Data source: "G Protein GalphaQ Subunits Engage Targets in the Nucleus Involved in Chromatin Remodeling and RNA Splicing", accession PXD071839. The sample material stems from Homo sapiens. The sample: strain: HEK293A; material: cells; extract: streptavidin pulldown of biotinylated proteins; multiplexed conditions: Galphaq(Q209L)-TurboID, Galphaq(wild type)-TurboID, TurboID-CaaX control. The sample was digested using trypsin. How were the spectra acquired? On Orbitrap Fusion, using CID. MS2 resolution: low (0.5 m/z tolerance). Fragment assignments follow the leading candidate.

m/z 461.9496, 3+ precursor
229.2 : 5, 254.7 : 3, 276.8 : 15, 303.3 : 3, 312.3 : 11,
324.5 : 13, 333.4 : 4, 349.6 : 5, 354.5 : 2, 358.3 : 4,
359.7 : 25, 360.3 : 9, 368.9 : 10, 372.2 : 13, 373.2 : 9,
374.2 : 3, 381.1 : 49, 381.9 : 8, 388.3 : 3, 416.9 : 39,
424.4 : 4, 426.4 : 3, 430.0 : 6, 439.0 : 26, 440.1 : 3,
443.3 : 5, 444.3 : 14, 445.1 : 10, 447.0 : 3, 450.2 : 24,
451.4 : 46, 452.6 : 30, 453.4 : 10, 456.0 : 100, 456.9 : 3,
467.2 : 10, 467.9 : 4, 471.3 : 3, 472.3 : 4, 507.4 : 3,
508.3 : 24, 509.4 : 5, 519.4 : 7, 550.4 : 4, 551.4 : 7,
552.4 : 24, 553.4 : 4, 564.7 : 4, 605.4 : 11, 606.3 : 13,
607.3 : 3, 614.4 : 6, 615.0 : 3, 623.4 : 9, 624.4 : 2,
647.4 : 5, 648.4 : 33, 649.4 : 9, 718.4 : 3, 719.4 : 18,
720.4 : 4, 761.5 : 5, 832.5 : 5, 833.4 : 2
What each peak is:
- 451.4: y1 +K(+304.21)
- 552.4: y2 +T
- 551.4: b2 +(+304.21)-M(+15.99)V
- 832.5: b5 +AIP
- 416.9: b5^2
- 467.2: b6^2 or y6^2
- 456.0: p-18^3
- 553.4: y2 13C
Call: (+304.21)-M(+15.99)VAIPTK(+304.21)
Estimated confidence: very weak, 35%
Other contenders: (+304.21)-TIELDGK(+304.21) [very weak, 20%]; (+304.21)-MVAIP(+15.99)TK(+304.21) [very weak, 15%]; (+304.21)-M(+15.99)VAPITK(+304.21) [very weak, 10%]
Measured neutral mass: 1382.827 Da